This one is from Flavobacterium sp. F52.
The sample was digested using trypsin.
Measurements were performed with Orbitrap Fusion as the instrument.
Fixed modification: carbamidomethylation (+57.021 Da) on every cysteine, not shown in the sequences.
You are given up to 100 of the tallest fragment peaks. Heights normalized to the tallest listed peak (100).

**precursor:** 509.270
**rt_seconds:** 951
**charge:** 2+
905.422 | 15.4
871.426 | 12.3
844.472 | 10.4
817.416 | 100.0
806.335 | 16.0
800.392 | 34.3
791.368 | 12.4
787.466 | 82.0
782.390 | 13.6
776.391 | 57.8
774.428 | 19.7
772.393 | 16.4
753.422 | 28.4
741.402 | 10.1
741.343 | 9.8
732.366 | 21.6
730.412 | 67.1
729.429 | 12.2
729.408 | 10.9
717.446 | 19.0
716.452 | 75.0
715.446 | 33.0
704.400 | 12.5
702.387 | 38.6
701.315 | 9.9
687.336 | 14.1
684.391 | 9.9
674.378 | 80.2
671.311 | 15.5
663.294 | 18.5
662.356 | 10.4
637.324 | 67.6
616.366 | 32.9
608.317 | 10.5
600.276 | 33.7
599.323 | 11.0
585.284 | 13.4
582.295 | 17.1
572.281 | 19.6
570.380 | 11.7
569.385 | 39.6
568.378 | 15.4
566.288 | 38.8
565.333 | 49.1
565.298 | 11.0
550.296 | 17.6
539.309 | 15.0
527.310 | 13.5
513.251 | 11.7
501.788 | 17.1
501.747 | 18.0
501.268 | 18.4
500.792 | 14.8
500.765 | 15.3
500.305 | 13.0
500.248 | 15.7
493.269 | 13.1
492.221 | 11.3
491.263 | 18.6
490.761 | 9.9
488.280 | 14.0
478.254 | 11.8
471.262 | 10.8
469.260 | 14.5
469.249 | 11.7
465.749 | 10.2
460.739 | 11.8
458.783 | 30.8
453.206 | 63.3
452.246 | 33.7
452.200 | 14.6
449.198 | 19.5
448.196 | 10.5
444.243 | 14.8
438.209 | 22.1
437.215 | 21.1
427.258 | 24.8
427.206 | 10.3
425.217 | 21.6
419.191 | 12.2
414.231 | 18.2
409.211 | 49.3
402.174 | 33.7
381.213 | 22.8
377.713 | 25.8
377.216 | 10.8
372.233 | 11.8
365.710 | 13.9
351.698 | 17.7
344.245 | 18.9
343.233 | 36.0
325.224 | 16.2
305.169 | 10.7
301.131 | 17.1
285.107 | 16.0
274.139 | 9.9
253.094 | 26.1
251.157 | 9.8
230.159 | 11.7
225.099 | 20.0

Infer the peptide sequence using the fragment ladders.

Precursor m/z 509.270, charge 2+, neutral mass 1016.525 Da.

y series, C-terminal residue first, counted from water plus a proton (19.018):
y(n) 381.213: +362.195 = residues left unassigned
y(n) 452.246: +71.033 = A
y(n) 565.333: +113.087 = L/I
y(n) 702.387: +137.054 = H
y(n) 817.416: +115.029 = D
Final y -> MH+: 200.12 = a mass that would fit L/I + S, or T + V

Starting from a proton (1.007), the b series reads from the N-terminus:
b(n) 453.206: +452.199 = residues left unassigned
b(n) 566.288: +113.082 = L/I
b(n) 637.324: +71.036 = A
b(n) 800.392: +163.068 = Y
b(n) 871.426: +71.034 = A
Going from the last b ion to the whole peptide (MH+ minus water): 128.10 = K

That gives <gap 200.12>DHLAYAK; these steps do not settle the rest. Mass does not tell L from I, so L stands for either.

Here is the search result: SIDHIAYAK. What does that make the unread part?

SI weighs 200.116, for the gap of 200.12.
Whole peptide: calculated 1016.529 Da, measured 1016.525.

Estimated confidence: firm, 99%
Annotated peaks: 817.42 is y7; 637.32 is b6; 453.21 is b4; 409.21 is y7^2+; 565.33 is y5; 566.29 is b5; 702.39 is y6; 800.39 is b7; 452.25 is y4; 381.21 is y3; 351.70 is y6^2+; 772.39 is a7; 871.43 is b8; 427.21 is b8-H2O^2+; 465.75 is y8^2+